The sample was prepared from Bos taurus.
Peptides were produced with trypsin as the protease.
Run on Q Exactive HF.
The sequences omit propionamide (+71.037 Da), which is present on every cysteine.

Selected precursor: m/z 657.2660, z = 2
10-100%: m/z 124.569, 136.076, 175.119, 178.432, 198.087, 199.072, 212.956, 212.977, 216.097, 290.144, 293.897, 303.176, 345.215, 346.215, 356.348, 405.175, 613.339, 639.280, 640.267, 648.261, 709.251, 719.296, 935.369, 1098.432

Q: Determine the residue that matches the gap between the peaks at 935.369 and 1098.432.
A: The gap is 163.063, which matches tyrosine (Y), residue mass 163.063.

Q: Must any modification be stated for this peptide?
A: None.

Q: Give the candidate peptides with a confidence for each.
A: {"QSYSEGEQDDR": "very high"}

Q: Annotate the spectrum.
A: 136.076 (immonium Y); 175.119 (y1); 198.087 (b2-H2O); 199.072 (b2-NH3); 216.097 (b2); 290.144 (y2); 405.175 (y3); 648.261 (precursor-H2O²⁺); 719.296 (y6); 935.369 (y8); 1098.432 (y9)

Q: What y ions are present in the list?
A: y1, y2, y3, y6, y8 and y9.

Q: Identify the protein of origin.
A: Actin binding LIM protein family member 2 (ABLIM2, F1N6Q2), residues 345 to 355.